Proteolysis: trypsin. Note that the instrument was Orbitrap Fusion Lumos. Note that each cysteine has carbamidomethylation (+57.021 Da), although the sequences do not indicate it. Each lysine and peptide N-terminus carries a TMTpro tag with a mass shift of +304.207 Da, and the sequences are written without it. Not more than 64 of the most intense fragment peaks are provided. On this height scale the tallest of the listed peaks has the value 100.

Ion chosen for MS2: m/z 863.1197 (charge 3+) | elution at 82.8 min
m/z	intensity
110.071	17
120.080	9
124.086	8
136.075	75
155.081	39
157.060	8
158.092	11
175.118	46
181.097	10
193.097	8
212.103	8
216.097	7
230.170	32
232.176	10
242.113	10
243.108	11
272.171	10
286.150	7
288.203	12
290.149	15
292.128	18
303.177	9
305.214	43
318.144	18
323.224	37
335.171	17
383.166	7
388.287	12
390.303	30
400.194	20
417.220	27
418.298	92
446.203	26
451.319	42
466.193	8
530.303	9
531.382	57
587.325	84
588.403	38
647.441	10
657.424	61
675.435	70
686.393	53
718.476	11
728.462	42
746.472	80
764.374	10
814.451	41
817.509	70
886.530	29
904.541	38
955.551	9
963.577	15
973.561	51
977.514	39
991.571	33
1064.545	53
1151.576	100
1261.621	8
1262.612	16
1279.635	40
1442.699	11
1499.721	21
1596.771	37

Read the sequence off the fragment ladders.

Precursor m/z 863.1197 at 3+ works out to 2586.337 Da neutral mass.

From the C-terminus, the y series, with water plus one proton (19.018) as its origin:
y1 175.118: +156.100 = R
y2 303.177: +128.059 = Q
y3 417.220: +114.043 = N
y4 530.303: +113.083 = L/I
y5 587.325: +57.022 = G
y6 686.393: +99.068 = V
y7 814.451: +128.058 = Q
y8 977.514: +163.063 = Y
y9 1064.545: +87.031 = S
y10 1151.576: +87.031 = S
y11 1279.635: +128.059 = Q
y12 1442.699: +163.064 = Y
y13 1499.721: +57.022 = G
y14 1596.771: +97.050 = P
Going from the last y ion to the whole peptide (MH+): 990.57 = residues not identified by this step

Reading from the N-terminal end, the b series starts at a proton (1.007):
b1 418.298: +417.291 = L/I with the terminal +304.21
b2 531.382: +113.084 = L/I
b3 588.403: +57.021 = G
b4 675.435: +87.032 = S
b5 746.472: +71.037 = A
b6 817.509: +71.037 = A
b7 904.541: +87.032 = S
b8 991.571: +87.030 = S

Assigned peptide LLGSAASSPGYQSSYQVGINQR, theoretical mass 2586.336 Da. Caveat: nothing in these steps tells L from I.

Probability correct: 0.99
Labelled peaks:
136.075  imm. Y
155.081  int(PG)
158.092  y1-NH3
175.118  y1
216.097  int(QS)
242.113  int(SPG)
243.108  int(NQ)
286.150  y2-NH3
292.128  int(YQ)
303.177  y2
305.214  intact tag
318.144  int(PGY)
390.303  a1
400.194  y3-NH3
417.220  y3
418.298  b1
446.203  int(PGYQ)
466.193  int(YQSS)
530.303  y4
531.382  b2
587.325  y5
588.403  b3
647.441  a4
657.424  b4-H2O
675.435  b4
686.393  y6
718.476  a5
728.462  b5-H2O
746.472  b5
814.451  y7
817.509  b6
886.530  b7-H2O
904.541  b7
963.577  a8
973.561  b8-H2O
977.514  y8
991.571  b8
1064.545  y9
1151.576  y10
1261.621  y11-H2O
1262.612  y11-NH3
1279.635  y11
1442.699  y12
1499.721  y13
1596.771  y14